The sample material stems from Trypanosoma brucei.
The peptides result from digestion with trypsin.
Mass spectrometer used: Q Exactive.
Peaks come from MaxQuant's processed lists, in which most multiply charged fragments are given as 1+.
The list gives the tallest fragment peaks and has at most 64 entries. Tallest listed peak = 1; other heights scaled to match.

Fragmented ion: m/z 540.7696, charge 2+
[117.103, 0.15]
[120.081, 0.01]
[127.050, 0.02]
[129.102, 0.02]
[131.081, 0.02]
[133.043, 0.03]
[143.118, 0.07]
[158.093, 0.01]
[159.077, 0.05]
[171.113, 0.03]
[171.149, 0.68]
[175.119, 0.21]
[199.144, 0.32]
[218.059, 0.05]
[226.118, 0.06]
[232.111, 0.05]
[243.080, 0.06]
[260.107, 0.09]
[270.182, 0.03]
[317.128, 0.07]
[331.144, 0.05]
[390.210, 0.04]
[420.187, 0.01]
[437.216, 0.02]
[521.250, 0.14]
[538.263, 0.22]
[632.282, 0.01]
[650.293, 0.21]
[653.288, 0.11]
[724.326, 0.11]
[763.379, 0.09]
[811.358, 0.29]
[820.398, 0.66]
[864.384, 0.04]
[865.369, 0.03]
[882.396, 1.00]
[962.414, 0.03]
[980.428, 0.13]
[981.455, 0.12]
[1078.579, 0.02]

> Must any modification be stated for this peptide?
No modification to report.

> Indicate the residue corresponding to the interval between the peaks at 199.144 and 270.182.
Here the gap is 71.038, a match for alanine (A) with its residue mass of 71.037.

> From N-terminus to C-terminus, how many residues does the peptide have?
The peptide is 10 residues long.

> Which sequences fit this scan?
VVASADTFDR
Est. probability: 0.99

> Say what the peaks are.
F immonium 120.08, int(AS-CO) 131.08, int(VA-CO) 143.12, y1-NH3 158.09, int(AS) 159.08, int(VA) 171.11, a2 171.15, y1 175.12, b2 199.14, b3 270.18, y3-NH3 420.19, y3 437.22, y4 538.26, y5 653.29, y6 724.33, y7 811.36, y8-H2O 864.38, y8-NH3 865.37, y8 882.40

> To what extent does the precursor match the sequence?
The deviation from the calculated m/z of 540.7696 is -0.1 ppm.

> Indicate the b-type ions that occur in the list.
b2 and b3.

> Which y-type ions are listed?
y1, y3, y4, y5, y6, y7 and y8.